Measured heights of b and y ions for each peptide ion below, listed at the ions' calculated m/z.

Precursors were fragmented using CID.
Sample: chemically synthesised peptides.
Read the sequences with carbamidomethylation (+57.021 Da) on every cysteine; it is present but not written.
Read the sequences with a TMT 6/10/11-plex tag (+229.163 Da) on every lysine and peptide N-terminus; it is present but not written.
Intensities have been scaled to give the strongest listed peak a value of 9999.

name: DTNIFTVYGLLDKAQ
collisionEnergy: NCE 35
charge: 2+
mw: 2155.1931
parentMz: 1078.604
345.197;600 <b1>
446.245;300 <b2>
487.298;300 <y7²⁺>
560.288;1999 <b3>
568.829;200 <y8²⁺>
575.371;3200 <y3>
673.372;2500 <b4>
690.398;800 <y4>
742.422;200 <y11²⁺>
798.964;200 <y12²⁺>
803.482;1899 <y5>
820.440;2500 <b5>
855.985;600 <y13²⁺>
906.509;3501 <y14²⁺>
916.567;700 <y6>
921.488;2199 <b6>
970.051;5097 <b13²⁺>
973.588;3300 <y7>
1005.569;9999 <b14²⁺>
1020.556;3000 <b7>
1136.651;4499 <y8>
1183.620;1700 <b8>
1235.720;1600 <y9>
1240.641;800 <b9>
1336.767;1999 <y10>
1353.725;1000 <b10>
1466.809;1000 <b11>
1483.836;2500 <y11>
1581.836;2700 <b12>
1596.920;500 <y12>
1710.963;500 <y13>
1812.010;500 <y14>

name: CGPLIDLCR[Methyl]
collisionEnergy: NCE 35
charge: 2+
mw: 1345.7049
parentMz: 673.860
349.165;100 <y2>
390.201;1800 <b1>
447.222;900 <b2>
462.249;7699 <y3>
544.275;100 <b3>
577.276;700 <y4>
657.359;1400 <b4>
690.360;300 <y5>
770.443;1600 <b5>
885.470;9999 <b6>
900.497;1000 <y7>
957.519;2199 <y8>
998.554;1200 <b7>
1158.585;900 <b8>

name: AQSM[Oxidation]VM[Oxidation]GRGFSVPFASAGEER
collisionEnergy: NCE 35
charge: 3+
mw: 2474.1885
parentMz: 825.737
304.162;200 <y2>
756.879;100 <b12²⁺>
783.887;5200 <y15²⁺>
805.405;9999 <b13²⁺>
963.453;200 <y9>
1086.524;300 <b19²⁺>
1088.001;300 <y20²⁺>
1151.046;100 <b20²⁺>

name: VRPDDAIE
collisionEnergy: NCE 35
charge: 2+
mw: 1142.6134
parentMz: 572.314
261.145;200 <y2>
329.239;300 <b1>
349.213;6498 <b4²⁺>
406.727;9999 <b5²⁺>
408.198;600 <y7²⁺>
442.245;4399 <b6²⁺>
485.340;5000 <b2>
498.787;8900 <b7²⁺>
659.288;400 <y6>
697.419;200 <b4>
812.446;400 <b5>
815.389;200 <y7>
883.484;900 <b6>
996.568;700 <b7>

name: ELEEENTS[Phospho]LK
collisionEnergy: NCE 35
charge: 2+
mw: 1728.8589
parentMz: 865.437
359.213;2900 <b1>
376.276;7597 <y1>
436.228;100 <y5²⁺>
472.297;2300 <b2>
489.360;9999 <y2>
500.749;300 <y6²⁺>
565.271;300 <y7²⁺>
601.339;6699 <b3>
629.792;300 <y8²⁺>
656.358;1200 <y3>
686.334;200 <y9²⁺>
730.382;8100 <b4>
757.406;1000 <y4>
859.425;600 <b5>
973.468;3100 <b6>
1000.491;1000 <y6>
1074.515;2500 <b7>
1129.534;1100 <y7>
1241.514;700 <b8>
1258.577;1000 <y8>
1354.598;700 <b9>
1371.661;1300 <y9>

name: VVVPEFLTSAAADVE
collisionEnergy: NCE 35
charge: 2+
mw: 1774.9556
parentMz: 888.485
329.239;1250 <b1>
428.307;3123 <b2>
433.193;625 <y4>
504.230;1250 <y5>
527.375;9999 <b3>
662.299;625 <y7>
753.471;1250 <b5>
763.347;1250 <y8>
900.539;1874 <b6>
1013.623;4374 <b7>
1114.671;3123 <b8>
1201.703;1874 <b9>
1249.595;5000 <y12>
1272.740;3123 <b10>
1343.777;1874 <b11>
1348.663;1250 <y13>
1414.814;625 <b12>
1529.841;1874 <b13>